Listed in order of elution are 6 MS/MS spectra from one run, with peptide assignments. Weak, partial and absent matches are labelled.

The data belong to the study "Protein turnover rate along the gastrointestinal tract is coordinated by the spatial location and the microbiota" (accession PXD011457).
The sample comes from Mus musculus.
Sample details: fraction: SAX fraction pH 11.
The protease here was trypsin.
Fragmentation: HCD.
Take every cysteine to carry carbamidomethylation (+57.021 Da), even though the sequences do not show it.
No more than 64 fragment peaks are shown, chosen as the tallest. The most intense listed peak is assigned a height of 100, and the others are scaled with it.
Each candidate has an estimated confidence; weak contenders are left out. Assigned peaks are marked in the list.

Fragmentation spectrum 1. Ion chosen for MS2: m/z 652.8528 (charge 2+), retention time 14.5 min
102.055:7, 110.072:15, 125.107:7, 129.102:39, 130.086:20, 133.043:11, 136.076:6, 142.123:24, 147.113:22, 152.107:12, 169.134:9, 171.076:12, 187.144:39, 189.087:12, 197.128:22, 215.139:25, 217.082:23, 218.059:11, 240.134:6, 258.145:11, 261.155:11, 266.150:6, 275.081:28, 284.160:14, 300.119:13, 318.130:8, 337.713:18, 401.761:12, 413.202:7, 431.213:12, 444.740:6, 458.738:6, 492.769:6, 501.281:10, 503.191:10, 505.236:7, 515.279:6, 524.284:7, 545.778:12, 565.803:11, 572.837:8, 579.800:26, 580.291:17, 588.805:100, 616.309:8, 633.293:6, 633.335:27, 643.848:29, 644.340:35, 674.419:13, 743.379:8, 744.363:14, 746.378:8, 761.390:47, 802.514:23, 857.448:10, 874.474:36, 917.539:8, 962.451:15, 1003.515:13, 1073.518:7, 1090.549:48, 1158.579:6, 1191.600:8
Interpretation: no reliable match

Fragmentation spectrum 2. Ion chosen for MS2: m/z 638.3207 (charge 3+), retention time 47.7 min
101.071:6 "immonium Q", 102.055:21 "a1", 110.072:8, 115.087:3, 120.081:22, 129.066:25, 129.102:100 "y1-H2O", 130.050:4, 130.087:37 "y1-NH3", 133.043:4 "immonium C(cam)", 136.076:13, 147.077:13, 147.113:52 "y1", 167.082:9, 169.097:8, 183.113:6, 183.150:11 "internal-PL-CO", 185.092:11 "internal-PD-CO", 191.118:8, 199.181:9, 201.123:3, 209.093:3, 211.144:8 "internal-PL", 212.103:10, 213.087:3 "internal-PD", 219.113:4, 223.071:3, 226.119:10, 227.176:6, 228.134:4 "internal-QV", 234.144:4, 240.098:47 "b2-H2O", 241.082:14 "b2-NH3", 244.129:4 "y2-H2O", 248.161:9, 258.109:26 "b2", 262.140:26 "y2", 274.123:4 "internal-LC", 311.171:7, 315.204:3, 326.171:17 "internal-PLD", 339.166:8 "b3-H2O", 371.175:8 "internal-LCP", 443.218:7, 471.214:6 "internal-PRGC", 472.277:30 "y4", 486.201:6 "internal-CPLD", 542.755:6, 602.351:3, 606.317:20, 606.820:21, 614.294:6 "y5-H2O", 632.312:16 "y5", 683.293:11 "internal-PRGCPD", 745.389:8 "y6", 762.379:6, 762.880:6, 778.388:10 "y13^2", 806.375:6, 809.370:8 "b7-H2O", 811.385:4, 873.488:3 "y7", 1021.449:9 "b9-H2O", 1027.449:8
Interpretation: EQVPRGCPDKLCPLDK picked at isotope +1
Certainty: 99%
Runners-up: none found
Calculated monoisotopic mass: 1910.9343 Da
Explained intensity: 65%
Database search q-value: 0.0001
Source protein: Lysophosphatidic acid phosphatase type 6 (Acp6, Q8BP40)
Position in protein: 374-389

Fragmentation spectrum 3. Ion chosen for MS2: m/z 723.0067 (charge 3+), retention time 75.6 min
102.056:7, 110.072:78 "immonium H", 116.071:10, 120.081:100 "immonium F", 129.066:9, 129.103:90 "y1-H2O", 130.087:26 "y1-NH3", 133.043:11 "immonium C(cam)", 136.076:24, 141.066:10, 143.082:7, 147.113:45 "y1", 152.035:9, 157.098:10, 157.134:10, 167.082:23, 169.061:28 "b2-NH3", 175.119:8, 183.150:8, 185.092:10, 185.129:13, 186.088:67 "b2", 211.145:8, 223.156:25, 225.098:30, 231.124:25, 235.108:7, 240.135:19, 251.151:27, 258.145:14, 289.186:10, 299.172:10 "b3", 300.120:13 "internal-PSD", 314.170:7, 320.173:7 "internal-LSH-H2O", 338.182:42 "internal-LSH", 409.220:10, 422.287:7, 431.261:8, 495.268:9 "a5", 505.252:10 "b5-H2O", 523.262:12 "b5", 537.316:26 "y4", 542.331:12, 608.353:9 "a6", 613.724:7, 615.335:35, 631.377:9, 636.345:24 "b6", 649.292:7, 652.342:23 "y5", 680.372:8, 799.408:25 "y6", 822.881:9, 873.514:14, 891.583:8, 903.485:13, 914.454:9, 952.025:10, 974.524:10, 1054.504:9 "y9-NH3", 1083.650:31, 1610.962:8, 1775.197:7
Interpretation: GQLSHIPSDCSANFDFSRK picked at isotope +1
Certainty: 90%
Runners-up: none found
Calculated monoisotopic mass: 2164.9960 Da
Explained intensity: 55%
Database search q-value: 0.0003
Source protein: InaD-like protein (Patj, Q63ZW7)
Position in protein: 62-80

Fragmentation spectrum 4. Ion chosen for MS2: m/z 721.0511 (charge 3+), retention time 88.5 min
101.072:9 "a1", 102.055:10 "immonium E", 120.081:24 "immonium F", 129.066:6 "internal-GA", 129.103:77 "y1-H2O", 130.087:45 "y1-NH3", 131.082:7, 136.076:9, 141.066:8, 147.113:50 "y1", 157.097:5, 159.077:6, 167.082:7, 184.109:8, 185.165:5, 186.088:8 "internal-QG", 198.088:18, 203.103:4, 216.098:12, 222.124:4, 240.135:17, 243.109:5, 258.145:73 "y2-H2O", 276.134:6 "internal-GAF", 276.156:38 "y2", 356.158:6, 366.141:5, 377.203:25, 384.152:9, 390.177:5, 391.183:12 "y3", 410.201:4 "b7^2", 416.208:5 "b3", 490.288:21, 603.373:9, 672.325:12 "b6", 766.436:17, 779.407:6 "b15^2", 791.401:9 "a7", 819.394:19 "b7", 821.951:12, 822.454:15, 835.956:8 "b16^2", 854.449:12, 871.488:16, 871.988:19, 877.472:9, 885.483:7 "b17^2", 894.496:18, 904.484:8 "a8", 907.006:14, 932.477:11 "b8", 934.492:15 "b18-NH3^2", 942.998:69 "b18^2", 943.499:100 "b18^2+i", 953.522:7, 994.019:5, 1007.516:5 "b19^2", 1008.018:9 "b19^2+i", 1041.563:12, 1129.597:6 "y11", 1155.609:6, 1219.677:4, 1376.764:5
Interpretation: QMRQGAFLVNAARGGLVDEK picked at isotope +1
Certainty: 99%
Runners-up: none found
Calculated monoisotopic mass: 2159.1270 Da
Explained intensity: 64%
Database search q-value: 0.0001
Source protein: C-terminal-binding protein 2 (Ctbp2, P56546)
Position in protein: 260-279

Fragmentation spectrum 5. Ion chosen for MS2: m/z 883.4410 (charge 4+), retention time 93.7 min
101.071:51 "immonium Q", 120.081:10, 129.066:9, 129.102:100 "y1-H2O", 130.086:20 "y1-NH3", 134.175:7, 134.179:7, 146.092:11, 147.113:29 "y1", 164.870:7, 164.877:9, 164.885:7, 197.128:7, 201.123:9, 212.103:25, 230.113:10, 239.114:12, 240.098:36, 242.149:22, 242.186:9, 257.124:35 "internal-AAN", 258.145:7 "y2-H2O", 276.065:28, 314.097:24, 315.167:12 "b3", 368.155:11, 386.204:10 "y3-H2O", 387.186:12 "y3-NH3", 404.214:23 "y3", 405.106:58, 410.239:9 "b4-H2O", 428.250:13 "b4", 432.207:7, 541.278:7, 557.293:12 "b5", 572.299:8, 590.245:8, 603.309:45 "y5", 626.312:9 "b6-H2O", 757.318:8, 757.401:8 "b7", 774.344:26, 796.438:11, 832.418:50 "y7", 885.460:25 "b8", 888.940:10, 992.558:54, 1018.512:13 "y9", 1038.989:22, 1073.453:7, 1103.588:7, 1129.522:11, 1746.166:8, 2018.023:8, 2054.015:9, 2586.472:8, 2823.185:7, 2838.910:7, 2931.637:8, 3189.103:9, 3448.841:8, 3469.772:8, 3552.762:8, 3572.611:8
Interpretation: DAKLESLQQQLQAANDARDNAQTSVTQAQQEK picked at isotope +3
Certainty: 85%
Runners-up: none found
Calculated monoisotopic mass: 3526.7248 Da
Explained intensity: 45%
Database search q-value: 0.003
Source protein: Nuclear mitotic apparatus protein 1 (Numa1, E9Q7G0)
Position in protein: 608-639

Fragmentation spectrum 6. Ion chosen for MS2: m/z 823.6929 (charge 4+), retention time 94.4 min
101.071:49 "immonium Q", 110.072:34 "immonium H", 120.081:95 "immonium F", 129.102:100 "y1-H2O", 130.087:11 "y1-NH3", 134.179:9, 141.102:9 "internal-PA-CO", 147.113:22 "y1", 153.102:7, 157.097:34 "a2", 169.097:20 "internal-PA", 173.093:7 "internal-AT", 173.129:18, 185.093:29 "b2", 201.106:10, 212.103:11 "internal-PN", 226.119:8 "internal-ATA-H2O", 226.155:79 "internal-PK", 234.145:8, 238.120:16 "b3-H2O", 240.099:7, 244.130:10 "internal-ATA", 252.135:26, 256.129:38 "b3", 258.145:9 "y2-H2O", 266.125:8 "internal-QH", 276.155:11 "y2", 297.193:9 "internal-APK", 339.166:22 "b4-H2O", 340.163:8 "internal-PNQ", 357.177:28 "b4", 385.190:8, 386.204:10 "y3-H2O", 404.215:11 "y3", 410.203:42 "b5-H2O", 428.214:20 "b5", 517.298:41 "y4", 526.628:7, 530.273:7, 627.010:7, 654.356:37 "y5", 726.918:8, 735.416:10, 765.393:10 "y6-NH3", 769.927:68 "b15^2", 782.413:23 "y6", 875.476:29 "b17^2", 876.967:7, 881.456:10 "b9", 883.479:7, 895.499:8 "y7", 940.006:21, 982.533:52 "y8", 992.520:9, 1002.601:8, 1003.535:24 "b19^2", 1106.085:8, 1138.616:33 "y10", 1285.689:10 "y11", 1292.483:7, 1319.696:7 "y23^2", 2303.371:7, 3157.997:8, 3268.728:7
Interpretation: SPATAPKPMPPRPPLPNQQFGVSLQHLQEK picked at isotope +1
Certainty: 99%
Runners-up: none found
Calculated monoisotopic mass: 3289.7394 Da
Explained intensity: 83%
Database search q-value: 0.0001
Source protein: Rho GTPase-activating protein 1 (Arhgap1, Q5FWK3)
Position in protein: 223-252